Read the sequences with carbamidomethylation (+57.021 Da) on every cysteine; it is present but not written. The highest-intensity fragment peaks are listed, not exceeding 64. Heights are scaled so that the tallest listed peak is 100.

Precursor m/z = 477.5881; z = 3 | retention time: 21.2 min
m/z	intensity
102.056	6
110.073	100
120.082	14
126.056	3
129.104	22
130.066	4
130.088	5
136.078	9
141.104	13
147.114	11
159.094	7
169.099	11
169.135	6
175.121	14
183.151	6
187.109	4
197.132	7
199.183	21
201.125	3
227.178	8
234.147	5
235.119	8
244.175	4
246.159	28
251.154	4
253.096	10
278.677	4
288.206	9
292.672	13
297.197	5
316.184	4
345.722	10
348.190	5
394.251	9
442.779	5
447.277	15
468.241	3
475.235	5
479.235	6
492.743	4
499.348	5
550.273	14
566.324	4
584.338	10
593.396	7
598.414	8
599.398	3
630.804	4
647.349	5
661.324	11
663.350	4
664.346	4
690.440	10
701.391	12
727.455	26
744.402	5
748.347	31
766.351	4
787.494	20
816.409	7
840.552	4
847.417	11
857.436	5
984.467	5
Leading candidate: HPVLHVSWNDAR [confident, 99%]
Mods: none
Molecular formula: C64H95N21O17
Monoisotopic mass: 1429.7215 Da
Precursor mass error: +14.6 ppm
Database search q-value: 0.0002
From protein: Inactive C-alpha-formylglycine-generating enzyme 2 (SUMF2, Q8NBJ7)
Location: 142-153
Cleavage: one end was not made by the enzyme
Assigned peaks:
- H immonium, 110.073
- W immonium, 159.094
- y1, 175.121
- b2, 235.119
- y2, 246.159
- b5 2+, 292.672
- b3-H2O, 316.184
- b4, 447.277
- y4, 475.235
- y8 2+, 492.743
- b5-H2O, 566.324
- b5, 584.338
- y11 2+, 647.349
- y6, 748.347
- y7, 847.417

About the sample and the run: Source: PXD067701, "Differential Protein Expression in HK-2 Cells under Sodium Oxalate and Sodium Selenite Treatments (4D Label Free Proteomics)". Sample organism: Homo sapiens. Recorded for this sample: strain: HK-2; material: cells. The protease here was trypsin. The instrument in this experiment was Q Exactive; ions were fragmented by HCD.